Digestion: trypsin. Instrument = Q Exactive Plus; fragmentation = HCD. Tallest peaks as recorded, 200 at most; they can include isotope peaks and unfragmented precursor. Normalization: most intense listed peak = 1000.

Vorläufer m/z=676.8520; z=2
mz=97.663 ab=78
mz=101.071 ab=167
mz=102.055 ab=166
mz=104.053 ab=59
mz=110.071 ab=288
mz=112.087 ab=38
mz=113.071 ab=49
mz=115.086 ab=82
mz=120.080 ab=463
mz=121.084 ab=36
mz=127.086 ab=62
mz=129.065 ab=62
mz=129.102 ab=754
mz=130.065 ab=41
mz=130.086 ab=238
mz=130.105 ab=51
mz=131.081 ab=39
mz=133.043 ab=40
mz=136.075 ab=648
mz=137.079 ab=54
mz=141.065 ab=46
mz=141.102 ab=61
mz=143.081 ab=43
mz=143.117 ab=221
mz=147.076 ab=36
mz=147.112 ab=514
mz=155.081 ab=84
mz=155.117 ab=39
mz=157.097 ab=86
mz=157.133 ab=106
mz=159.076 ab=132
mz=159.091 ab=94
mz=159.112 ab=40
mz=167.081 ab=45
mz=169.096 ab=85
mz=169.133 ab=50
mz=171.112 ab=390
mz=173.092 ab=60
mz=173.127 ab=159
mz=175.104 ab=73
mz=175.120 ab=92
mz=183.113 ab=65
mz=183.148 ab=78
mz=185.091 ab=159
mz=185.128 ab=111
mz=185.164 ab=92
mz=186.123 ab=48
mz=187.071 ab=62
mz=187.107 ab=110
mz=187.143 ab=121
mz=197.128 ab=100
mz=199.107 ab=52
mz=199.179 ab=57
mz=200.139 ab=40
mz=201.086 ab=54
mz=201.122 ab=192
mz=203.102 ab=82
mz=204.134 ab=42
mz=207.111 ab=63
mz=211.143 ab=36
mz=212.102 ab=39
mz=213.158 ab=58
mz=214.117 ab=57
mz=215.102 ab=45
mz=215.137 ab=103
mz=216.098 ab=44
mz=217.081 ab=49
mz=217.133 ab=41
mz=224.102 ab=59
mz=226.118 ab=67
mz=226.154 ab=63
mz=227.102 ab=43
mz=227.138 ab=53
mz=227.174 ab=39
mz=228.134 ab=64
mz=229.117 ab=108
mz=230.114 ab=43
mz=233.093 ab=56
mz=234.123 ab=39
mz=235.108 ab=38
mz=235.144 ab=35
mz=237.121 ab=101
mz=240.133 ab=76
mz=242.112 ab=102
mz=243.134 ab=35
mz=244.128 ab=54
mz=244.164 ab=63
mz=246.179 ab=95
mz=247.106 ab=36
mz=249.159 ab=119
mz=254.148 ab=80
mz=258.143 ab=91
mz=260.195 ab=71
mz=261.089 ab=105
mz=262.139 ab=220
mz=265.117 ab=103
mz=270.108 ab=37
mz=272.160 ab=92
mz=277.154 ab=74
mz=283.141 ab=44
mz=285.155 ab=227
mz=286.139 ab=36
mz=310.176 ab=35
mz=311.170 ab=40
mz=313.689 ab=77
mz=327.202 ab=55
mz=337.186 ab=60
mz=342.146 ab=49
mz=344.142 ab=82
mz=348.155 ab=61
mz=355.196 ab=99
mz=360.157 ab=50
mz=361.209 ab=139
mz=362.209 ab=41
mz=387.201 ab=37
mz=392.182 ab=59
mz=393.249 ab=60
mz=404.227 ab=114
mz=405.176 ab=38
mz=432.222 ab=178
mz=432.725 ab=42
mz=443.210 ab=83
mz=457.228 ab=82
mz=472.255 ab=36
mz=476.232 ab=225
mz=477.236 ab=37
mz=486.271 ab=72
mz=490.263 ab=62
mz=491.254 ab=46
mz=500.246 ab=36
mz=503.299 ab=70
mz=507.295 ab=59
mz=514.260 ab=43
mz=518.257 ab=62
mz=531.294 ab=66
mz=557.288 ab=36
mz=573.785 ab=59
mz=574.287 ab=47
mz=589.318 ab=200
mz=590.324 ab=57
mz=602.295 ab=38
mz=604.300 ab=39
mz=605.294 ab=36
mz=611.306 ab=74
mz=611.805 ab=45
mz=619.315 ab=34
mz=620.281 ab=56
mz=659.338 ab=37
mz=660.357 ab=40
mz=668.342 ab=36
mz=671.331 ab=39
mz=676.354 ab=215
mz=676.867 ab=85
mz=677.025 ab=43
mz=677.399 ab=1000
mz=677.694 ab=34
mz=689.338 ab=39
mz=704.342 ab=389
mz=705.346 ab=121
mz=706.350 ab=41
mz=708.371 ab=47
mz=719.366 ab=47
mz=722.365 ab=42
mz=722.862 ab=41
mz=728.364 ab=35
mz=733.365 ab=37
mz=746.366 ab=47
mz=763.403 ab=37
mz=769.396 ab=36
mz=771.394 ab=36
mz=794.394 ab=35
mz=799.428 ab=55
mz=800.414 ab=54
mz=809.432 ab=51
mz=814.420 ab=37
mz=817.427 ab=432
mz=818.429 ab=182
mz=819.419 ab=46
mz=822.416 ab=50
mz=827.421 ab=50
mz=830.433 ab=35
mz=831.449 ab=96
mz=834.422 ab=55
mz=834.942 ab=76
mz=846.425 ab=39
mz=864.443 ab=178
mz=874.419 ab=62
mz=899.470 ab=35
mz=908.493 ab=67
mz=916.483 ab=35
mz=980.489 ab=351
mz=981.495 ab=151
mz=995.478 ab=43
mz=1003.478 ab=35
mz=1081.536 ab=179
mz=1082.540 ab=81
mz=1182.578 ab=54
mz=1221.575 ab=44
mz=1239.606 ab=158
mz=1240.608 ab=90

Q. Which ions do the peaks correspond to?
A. 147.112 y1 +K; 262.139 y2 +D; 361.209 y3 +V; 476.232 y4 +D; 589.318 y5 +I; 704.342 y6 +D; 817.427 y7 +I; 980.489 y8 +Y; 1081.536 y9 +T; 1182.578 y10 +T; 1239.606 y11 +G; 171.112 b2 +IG; 272.160 b3 +T; 129.102 y1-H2O; 130.086 y1-NH3; 244.128 y2-H2O; 611.306 y11-H2O^2; 254.148 b3-H2O; 355.196 b4-H2O; 518.257 b5-H2O; 746.366 b7-H2O; 143.117 a2; 244.164 a3; 344.142 DID internal; 392.182 YID internal; 443.210 DIDV internal; 457.228 IDID internal; 136.075 imm. Y; 130.105 y1-H2O+i; 137.079 imm. Y+i; 362.209 y3+i; 477.236 y4+i; 590.324 y5+i; 611.805 y11-H2O^2+i; 705.346 y6+i; 706.350 y6+2i; 818.429 y7+i; 981.495 y8+i; 1082.540 y9+i; 1240.608 y11+i

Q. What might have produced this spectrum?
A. IGTTYIDIDVDK - very high

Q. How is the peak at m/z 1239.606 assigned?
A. Assignment for m/z 1239.606: y11, i.e. the last 11 residues (GTTYIDIDVDK), charge 1+.

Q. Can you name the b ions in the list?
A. b2 and b3.

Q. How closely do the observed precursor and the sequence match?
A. Compared with the calculated m/z (676.8508), the error amounts to +1.7 ppm.

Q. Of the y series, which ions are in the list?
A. y1, y2, y3, y4, y5, y6, y7, y8, y9, y10 and y11.